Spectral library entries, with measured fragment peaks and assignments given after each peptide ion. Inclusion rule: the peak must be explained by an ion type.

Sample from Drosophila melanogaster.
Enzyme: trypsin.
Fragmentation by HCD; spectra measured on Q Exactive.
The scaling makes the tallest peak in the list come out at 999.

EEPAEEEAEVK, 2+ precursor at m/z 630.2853
-----
[102.056, 265] = a1
[129.103, 289] = y1-18
[130.086, 168] = y1-17
[141.102, 462] = internal-PA-28
[147.113, 320] = y1
[169.097, 445] = internal-PA
[173.092, 121] = internal-AE-28
[201.087, 222] = internal-AE
[231.098, 498] = a2
[241.082, 253] = b2-18
[246.181, 301] = y2
[259.093, 244] = b2
[298.140, 287] = internal-EPA
[330.130, 82] = internal-AEE
[338.136, 114] = b3-18
[427.185, 144] = b4
[446.262, 144] = y4
[459.172, 91] = internal-AEEE
[492.240, 111] = y9-18(2+)
[501.244, 999] = y9(2+)
[556.222, 114] = b5
[575.303, 145] = y5
[627.260, 115] = internal-PAEEEA
[704.349, 235] = y6
[815.376, 89] = y7-18
[833.391, 486] = y7
[904.427, 497] = y8
[1001.481, 462] = y9
-----
Confidence: firm